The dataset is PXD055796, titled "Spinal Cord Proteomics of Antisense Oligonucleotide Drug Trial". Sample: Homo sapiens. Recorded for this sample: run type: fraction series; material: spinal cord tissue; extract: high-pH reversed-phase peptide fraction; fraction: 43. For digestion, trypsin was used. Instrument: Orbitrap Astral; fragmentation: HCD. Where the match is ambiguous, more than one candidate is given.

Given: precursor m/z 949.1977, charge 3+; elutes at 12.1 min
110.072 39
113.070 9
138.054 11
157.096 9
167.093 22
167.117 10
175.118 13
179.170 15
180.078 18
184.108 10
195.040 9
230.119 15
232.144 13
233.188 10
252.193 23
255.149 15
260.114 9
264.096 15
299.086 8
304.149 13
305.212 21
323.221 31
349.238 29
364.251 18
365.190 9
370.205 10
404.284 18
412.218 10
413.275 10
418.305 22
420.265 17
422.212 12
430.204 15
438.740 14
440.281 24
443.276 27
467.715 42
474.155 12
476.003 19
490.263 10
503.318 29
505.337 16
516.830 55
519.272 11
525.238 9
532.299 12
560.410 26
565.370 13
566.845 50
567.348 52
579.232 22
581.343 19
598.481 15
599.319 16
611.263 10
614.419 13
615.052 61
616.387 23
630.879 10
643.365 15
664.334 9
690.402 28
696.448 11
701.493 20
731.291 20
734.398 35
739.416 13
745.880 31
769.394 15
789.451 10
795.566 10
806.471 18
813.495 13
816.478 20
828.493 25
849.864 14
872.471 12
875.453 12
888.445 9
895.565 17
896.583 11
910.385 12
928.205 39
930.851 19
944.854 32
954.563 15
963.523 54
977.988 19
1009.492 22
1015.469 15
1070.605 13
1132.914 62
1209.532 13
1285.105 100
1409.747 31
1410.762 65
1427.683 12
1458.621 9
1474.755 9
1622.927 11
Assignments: 175.118 [y1] | 418.305 [b1] | 701.493 [b4] | 895.565 [b6] | 828.493 [b12^2+] | 696.448 [y6-NH3] | 560.410 [a3] | 110.072 [Imm-H]
Candidate: [TMTpro]-IGLIHGHQVIPWGDM[Oxidation]ASLALLQR, 0.55
Measured neutral mass: 2844.571 Da